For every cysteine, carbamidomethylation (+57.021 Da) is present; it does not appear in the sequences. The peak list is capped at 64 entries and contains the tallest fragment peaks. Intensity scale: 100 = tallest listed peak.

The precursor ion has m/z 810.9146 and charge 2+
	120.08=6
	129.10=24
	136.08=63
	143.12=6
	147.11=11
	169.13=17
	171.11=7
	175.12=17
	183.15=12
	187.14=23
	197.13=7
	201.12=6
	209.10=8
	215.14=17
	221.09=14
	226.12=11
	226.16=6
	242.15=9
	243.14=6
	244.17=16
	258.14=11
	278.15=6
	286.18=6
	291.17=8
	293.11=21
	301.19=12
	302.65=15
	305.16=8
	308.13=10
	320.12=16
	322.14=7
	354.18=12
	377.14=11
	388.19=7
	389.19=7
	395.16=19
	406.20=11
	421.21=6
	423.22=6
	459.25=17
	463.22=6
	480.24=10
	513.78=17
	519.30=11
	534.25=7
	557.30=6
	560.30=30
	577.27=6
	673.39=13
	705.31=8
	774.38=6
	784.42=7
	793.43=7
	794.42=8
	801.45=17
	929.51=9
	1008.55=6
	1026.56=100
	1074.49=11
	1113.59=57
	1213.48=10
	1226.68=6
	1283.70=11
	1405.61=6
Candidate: SSYGLSPQQITGTGPK
Estimated confidence: 0.99
Modifications: none; Precursor mass error: -0.5 ppm; Backbone bonds with an ion: 12 of 15; Protein match: Dihydrolipoamide acetyltransferase component of pyruvate dehydrogenase complex (A0A068Y5U3); Location: 187-202; Precursor neutral mass: 1619.815 Da; Peptide ends: one end was not made by the enzyme; Stretches of unproven order: S1-Y3, G12-T13
Ion assignments:
	120.08=6 "unknown"
	129.10=24 "y1-H2O"
	136.08=63 "imm. Y"
	143.12=6 "internal GL-CO"
	147.11=11 "y1"
	169.13=17 "unknown"
	171.11=7 "internal GL"
	175.12=17 "unknown"
	183.15=12 "unknown"
	187.14=23 "internal IT-CO"
	197.13=7 "internal IT-H2O"
	201.12=6 "internal LS"
	209.10=8 "unknown"
	215.14=17 "internal IT"
	221.09=14 "internal YG"
	226.12=11 "internal PQ"
	226.16=6 "y2-H2O"
	242.15=9 "internal QI"
	243.14=6 "unknown"
	244.17=16 "y2"
	258.14=11 "internal GLS"
	278.15=6 "unknown"
	286.18=6 "unknown"
	291.17=8 "unknown"
	293.11=21 "unknown"
	301.19=12 "y3"
	302.65=15 "unknown"
	305.16=8 "unknown"
	308.13=10 "internal SYG"
	320.12=16 "b3-H2O"
	322.14=7 "unknown"
	354.18=12 "internal PQQ"
	377.14=11 "b4-H2O"
	388.19=7 "unknown"
	389.19=7 "unknown"
	395.16=19 "b4"
	406.20=11 "unknown"
	421.21=6 "internal SYGL"
	423.22=6 "unknown"
	459.25=17 "y5"
	463.22=6 "unknown"
	480.24=10 "unknown"
	513.78=17 "y10++"
	519.30=11 "unknown"
	534.25=7 "unknown"
	557.30=6 "y11++"
	560.30=30 "y6"
	577.27=6 "b6-H2O"
	673.39=13 "y7"
	705.31=8 "unknown"
	774.38=6 "unknown"
	784.42=7 "y8-NH3"
	793.43=7 "unknown"
	794.42=8 "unknown"
	801.45=17 "y8"
	929.51=9 "y9"
	1008.55=6 "y10-H2O"
	1026.56=100 "y10"
	1074.49=11 "unknown"
	1113.59=57 "y11"
	1213.48=10 "unknown"
	1226.68=6 "y12"
	1283.70=11 "y13"
	1405.61=6 "unknown"

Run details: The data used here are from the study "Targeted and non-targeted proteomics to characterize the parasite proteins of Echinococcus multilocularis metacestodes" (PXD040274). Sampled organism(s): Echinococcus multilocularis. Conditions of this sample: material: metacestode vesicle tissue; method: nanoLC C18, Q Exactive, data-dependent label-free. Protein digestion was performed with trypsin. Fragmentation type: HCD.